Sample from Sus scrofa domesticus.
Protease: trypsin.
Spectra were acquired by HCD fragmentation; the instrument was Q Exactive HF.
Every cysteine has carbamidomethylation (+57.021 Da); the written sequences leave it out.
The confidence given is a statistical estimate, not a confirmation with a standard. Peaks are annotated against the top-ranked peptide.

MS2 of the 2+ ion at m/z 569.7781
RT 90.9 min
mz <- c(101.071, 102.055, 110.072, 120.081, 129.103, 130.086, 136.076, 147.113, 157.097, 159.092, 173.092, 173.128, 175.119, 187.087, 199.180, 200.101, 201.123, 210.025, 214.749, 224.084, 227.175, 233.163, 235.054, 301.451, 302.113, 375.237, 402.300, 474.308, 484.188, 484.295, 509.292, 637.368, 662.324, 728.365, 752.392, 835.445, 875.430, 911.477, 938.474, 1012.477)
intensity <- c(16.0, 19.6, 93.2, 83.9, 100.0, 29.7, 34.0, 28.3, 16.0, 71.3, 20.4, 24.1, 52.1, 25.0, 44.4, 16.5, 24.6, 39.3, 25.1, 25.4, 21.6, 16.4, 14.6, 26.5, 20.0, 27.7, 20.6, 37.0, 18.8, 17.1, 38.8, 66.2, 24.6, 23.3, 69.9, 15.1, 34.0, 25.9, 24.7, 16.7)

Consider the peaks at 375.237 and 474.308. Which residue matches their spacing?
Measured gap 99.071 versus residue mass 99.068: a match to valine (V).

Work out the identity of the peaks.
175.119,y1
375.237,y3
474.308,y4
637.368,y5
752.392,y6
938.474,y7
484.188,b4-H2O
102.055,a1
173.092,a2
136.076,imm. Y
159.092,imm. W

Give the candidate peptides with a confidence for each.
EAWDYVTVR (prob. 99%)

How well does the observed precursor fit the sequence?
That is an error of -3.4 ppm, since the calculated m/z is 569.7800.

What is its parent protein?
Carboxypeptidase (A0A8D1DKS5), residues 90 to 98; it is shared, with other genes numbering 10.

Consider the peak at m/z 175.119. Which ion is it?
m/z 175.119 is due to y1, that is, the last residue (R), charge 1+.